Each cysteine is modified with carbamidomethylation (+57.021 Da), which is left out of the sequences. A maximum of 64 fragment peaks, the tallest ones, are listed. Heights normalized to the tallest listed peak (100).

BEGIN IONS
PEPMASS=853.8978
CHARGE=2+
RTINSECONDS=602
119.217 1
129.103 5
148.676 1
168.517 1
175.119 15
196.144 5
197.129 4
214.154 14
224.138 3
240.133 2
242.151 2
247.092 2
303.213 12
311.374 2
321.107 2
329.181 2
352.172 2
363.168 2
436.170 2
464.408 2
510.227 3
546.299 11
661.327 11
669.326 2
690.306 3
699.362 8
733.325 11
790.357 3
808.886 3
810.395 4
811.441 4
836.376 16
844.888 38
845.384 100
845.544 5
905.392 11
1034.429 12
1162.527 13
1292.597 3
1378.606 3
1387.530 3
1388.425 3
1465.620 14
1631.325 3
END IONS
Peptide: QISSEKEEDDNEKR (0.99)
PTMs: none; Chemical formula: C67H111N21O31; Intensity explained: 74%; Bond coverage: 9 of 13; Protein match: Protein CDV3 homolog (CDV3, Q9UKY7); Organism: Homo sapiens
Matched peaks:
y1	175.119
a2	214.154
b2-H2O	224.138
b2	242.151
y2	303.213
b3	329.181
y4	546.299
y5	661.327
y12 2+	733.325
precursor-H2O 2+	844.888
precursor-NH3 2+	845.384
y7	905.392
y8	1034.429
y9	1162.527
y11	1378.606
b12-NH3	1387.530
y12	1465.620

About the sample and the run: Sampled organism(s): Homo sapiens. Sample details: strain: LoVo. The data were collected using HCD fragmentation.